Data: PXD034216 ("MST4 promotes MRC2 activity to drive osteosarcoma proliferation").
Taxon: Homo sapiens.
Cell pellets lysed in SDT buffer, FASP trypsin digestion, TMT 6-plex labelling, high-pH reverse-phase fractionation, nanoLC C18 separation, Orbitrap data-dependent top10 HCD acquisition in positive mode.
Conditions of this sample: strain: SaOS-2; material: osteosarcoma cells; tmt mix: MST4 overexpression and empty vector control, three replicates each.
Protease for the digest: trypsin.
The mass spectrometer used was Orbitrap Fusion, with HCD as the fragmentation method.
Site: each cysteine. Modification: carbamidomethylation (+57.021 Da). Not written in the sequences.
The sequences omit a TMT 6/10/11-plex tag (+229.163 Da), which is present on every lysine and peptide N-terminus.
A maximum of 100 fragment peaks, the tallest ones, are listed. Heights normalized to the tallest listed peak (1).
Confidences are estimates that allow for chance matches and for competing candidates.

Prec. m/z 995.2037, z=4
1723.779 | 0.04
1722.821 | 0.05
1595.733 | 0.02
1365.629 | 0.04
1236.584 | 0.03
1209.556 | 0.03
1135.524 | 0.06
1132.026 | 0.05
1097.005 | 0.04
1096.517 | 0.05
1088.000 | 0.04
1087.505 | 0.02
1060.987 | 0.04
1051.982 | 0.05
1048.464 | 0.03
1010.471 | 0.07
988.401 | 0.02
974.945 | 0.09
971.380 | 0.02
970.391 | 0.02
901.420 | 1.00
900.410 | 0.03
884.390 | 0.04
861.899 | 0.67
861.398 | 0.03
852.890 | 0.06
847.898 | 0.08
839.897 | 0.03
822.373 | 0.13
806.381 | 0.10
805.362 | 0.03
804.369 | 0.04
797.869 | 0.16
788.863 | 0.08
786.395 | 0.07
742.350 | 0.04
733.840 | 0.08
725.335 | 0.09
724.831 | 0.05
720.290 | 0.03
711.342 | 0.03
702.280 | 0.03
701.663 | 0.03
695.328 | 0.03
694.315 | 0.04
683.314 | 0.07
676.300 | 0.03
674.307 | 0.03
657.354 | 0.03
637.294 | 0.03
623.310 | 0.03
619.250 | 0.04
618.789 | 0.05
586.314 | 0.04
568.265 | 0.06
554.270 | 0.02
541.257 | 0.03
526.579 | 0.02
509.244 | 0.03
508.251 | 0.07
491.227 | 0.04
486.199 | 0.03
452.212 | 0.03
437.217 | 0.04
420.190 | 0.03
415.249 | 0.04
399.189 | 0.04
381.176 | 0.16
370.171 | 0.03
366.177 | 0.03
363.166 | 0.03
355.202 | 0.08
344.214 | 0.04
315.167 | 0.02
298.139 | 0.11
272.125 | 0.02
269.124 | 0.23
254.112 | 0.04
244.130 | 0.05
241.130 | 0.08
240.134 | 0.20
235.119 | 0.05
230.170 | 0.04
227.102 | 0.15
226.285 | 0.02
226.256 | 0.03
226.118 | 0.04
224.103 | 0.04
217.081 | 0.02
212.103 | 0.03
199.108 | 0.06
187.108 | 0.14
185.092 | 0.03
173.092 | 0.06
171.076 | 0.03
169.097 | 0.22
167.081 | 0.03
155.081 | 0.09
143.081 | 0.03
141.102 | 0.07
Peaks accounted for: b7 = 901.420, b14++ = 861.899, int. PGN = 269.124, y2-H2O = 169.097, y3-H2O = 240.134, b13++ = 797.869, int. PE = 227.102, y2 = 187.108, y9-NH3 = 822.373, int. PEA = 298.139, b16++ = 974.945, int. PG = 155.081, b12-NH3++ = 725.335, b13-H2O++ = 788.863, y4 = 355.202, b12++ = 733.840, b11++ = 683.314, b17++ = 1010.471, int. PGNPAA = 508.251, b6 = 786.395, b14-H2O++ = 852.890, int. AT = 173.092, b9++ = 568.265, int. TP = 199.108, b9 = 1135.524, b12-H2O++ = 724.831, b20++ = 1132.026, b10++ = 618.789, b19++ = 1096.517, b18-H2O++ = 1051.982, int. ATA = 244.130, int. PH = 235.119, b7-NH3 = 884.390, int. PGNPA = 437.217, b1 = 344.214, int. PSS-H2O = 254.112, whole tag = 230.170, int. PHTETQ = 694.315, int. QP = 226.118, b18++ = 1060.987, b19-NH3++ = 1088.000, b11 = 1365.629, b4 = 586.314, b2 = 415.249, int. PEAT = 399.189, int. NP = 212.103, y7 = 623.310, int. TPGN = 370.171, b11-H2O++ = 674.307, int. PS-H2O = 167.081, int. AA = 143.081, b10 = 1236.584, b5 = 657.354, b22-NH3++ = 1209.556, y5-NH3 = 452.212, int. PS = 185.092, y6-NH3 = 509.244, int. PGNP = 366.177, int. TD = 217.081, int. ATAA = 315.167, int. PSS = 272.125, b19-H2O++ = 1087.505
Peptide: NAGNAEDPHTETQQPEATAAATSNPSSMTDTPGNPAAP - 99%
Elemental formula: C159[13C]4H254N47[15N]O66S
Precursor error: +0.9 ppm
Share of listed intensity explained: 78%
Source protein: BAG family molecular chaperone regulator 3 (BAG3, O95817)
Position in protein: 538-575
Protein's organism: Homo sapiens
Order not shown by the fragments: G3-N4, P8-H9, P15-E16, A21-T31, P32-N34, P35-A36, A37-P38